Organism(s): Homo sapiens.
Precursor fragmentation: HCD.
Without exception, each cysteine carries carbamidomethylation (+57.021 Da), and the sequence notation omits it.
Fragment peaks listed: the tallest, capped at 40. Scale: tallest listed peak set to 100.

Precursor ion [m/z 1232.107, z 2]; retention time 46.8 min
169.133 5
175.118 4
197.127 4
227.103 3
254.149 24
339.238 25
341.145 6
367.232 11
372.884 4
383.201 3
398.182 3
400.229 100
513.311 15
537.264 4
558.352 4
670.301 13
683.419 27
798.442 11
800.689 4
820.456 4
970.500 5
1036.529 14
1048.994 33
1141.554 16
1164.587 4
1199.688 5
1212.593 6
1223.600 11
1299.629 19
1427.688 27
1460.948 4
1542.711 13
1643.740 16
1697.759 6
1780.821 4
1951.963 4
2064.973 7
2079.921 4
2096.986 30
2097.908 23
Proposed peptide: PVGLPENLTN(+0.98)GASAGNGDDGLIPQR (confidence 99%)
PTMs: deamidation on N10; Matched intensity: 86%; Backbone bonds with an ion: 15 of 24; Measured neutral mass: 2462.199 Da
What each peak is: 169.133: a2, 175.118: y1, 197.127: b2, 227.103: int(PE), 254.149: b3, 339.238: a4, 341.145: int(PEN), 367.232: b4, 383.201: y3-NH3, 400.229: y3, 513.311: y4, 670.301: int(PENLTN(+0.98)), 683.419: y6, 798.442: y7, 820.456: b8, 970.500: y9, 1036.529: b10, 1048.994: y21^2, 1141.554: y11, 1164.587: b12, 1212.593: y12, 1223.600: precursor-NH3^2, 1299.629: y13, 1427.688: y15, 1542.711: y16, 1643.740: y17, 2096.986: y21